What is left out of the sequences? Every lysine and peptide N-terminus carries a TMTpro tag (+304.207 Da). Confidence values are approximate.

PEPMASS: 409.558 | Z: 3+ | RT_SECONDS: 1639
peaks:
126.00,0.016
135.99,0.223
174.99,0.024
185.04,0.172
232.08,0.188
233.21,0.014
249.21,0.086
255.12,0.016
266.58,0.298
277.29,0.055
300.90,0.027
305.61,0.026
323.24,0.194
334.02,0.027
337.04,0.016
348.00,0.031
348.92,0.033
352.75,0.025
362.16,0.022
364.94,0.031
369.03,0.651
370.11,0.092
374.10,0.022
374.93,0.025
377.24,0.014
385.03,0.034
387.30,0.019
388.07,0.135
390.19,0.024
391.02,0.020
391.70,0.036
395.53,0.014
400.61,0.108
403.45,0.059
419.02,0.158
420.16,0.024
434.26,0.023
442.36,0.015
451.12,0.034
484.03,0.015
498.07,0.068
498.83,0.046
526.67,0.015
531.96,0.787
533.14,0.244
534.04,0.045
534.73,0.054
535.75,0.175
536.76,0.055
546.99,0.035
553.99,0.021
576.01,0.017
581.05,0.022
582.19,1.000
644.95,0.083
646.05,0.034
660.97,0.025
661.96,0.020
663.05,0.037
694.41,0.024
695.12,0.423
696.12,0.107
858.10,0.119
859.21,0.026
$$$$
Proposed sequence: GGYLYHGR
Confidence: very strong
Monoisotopic mass: 1225.6528 Da
Bonds covered: 7 of 7
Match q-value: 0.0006
Observed mass: 1225.652 Da
Order taken from the database: none
Ions assigned: 135.99 Y immonium; 174.99 y1; 185.04 y3^2; 232.08 y2; 266.58 y4^2; 323.24 y5^2; 334.02 a1; 348.00 b4^2; 362.16 b1; 369.03 y3; 370.11 y3+i; 419.02 b2; 420.16 b2+i; 498.07 b6^2; 531.96 y4; 533.14 y4+i; 582.19 b3; 644.95 y5; 646.05 y5+i; 695.12 b4; 696.12 b4+i; 858.10 b5; 859.21 b5+i

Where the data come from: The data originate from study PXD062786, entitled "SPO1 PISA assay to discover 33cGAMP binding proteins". The sample is from Bacillus phage SPO1. Infected lysate plus ligand (200 µM) heated 48–58 °C; soluble fraction reduced, alkylated, precipitated, trypsin/LysC digested, TMTpro 16-plex labelled, pooled, high-pH fractionated (6); Orbitrap Eclipse with FAIMS, 180-min nanoLC, SPS-MS3 quantification. Experimental condition: material: phage-infected cell lysate; extract: soluble protein after heat treatment (PISA); multiplexed conditions: buffer control, 3′3′-cGAMP 200 µM, 3′3′-cGG 200 µM; heat gradient 48–58 °C. Protease for the digest: trypsin. Mass spectrometer Orbitrap Eclipse, fragmentation CID. Fragment m/z values are accurate only to about 0.5.